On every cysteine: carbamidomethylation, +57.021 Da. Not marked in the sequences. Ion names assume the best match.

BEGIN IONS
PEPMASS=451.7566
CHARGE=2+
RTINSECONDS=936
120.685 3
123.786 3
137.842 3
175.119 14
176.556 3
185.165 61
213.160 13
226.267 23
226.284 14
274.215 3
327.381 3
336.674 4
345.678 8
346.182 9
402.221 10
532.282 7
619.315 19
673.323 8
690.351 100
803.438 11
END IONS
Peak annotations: 175.119 -> y1, 185.165 -> a2, 213.160 -> b2, 336.674 -> y6-H2O^2, 345.678 -> y6^2, 402.221 -> y7^2, 532.282 -> y4, 619.315 -> y5, 673.323 -> y6-NH3, 690.351 -> y6, 803.438 -> y7
First choice: VIASNKDR
Confidence: very strong, 99%
Alternatives: nothing close
Mods: none
Monoisotopic mass: 901.4981 Da
Precursor error: +0.6 ppm
Explained intensity: 79%
Bond coverage: 5 of 7
From protein: Large ribosomal subunit protein eL22 (CHLRE_07g357850v5, A8JI94)
Location: 101-108
Precursor neutral mass: 901.499 Da
Order not fixed by the main ion series: N5-D7

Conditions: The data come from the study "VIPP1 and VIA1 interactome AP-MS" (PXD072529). Species in the dataset: Synechocystis sp. PCC 6803 and Chlamydomonas reinhardtii. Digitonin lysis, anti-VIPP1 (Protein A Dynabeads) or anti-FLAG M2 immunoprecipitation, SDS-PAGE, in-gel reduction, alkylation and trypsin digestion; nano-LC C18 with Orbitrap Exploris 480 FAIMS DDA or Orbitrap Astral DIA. The peptides come from proteins digested with trypsin. Fragmentation: HCD.